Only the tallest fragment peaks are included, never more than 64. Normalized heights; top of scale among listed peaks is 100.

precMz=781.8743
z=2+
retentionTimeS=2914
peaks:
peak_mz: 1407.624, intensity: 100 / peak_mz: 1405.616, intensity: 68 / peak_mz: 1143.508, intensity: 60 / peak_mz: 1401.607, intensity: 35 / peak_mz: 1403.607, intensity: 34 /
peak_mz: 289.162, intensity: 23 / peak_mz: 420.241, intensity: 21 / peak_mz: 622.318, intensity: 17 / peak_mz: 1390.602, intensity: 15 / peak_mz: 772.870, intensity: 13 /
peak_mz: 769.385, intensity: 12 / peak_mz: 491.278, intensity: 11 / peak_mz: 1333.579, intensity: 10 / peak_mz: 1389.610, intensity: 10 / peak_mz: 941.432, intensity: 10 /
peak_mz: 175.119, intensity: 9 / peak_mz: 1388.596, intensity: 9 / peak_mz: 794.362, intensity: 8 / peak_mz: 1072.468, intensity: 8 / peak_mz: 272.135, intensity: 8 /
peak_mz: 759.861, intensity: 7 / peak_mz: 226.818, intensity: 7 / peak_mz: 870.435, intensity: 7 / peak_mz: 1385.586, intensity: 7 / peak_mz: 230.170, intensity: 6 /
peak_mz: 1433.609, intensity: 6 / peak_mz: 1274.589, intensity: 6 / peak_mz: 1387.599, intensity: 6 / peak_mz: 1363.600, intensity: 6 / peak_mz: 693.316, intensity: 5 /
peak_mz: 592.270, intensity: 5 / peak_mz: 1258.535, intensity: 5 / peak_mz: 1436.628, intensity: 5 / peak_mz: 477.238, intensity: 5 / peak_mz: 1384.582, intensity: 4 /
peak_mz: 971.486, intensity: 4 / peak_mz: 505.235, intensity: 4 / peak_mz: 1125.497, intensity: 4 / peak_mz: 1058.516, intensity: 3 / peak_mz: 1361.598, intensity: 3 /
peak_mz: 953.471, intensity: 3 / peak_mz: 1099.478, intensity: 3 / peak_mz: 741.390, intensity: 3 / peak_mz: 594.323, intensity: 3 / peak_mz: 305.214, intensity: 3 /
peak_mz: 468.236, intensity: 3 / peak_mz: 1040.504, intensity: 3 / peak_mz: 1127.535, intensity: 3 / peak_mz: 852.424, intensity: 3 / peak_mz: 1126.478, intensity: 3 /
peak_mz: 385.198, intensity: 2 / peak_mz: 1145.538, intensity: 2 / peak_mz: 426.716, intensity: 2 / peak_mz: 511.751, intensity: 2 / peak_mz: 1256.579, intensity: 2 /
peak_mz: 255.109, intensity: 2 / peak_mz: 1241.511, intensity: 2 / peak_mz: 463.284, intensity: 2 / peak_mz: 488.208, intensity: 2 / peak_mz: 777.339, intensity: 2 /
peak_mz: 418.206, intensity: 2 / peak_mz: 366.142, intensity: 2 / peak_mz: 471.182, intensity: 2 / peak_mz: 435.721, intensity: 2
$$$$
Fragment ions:
m/z 175.119: y1
m/z 272.135: y2-17
m/z 289.162: y2
m/z 305.214: intact tag
m/z 418.206: y3
m/z 420.241: b1
m/z 463.284: a2
m/z 488.208: y4-17
m/z 491.278: b2
m/z 505.235: y4
m/z 592.270: y5
m/z 594.323: a3
m/z 622.318: b3
m/z 693.316: y6
m/z 741.390: a4
m/z 769.385: b4
m/z 772.870: p-18(2+)
m/z 777.339: y7-17
m/z 794.362: y7
m/z 852.424: b5-18
m/z 870.435: b5
m/z 941.432: y8
m/z 953.471: b6-18
m/z 971.486: b6
m/z 1040.504: b7-18
m/z 1058.516: b7
m/z 1072.468: y9
m/z 1125.497: y10-18
m/z 1126.478: y10-17
m/z 1127.535: b8-18
m/z 1143.508: y10
m/z 1145.538: b8
m/z 1256.579: b9-18
m/z 1274.589: b9
Match: [+304.2071]-DAMFTTSSENR
Estimated confidence: 99%
Modifications: a TMTpro tag on the N-terminus
Chemical formula: C58[13C]7H104N16[15N]2O24S
Theoretical neutral mass: 1561.7367 Da
Precursor neutral mass: 1561.734 Da
Residues the ladder does not order: none

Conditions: Digestion enzyme: trypsin. What were the spectra measured on? Orbitrap Fusion Lumos.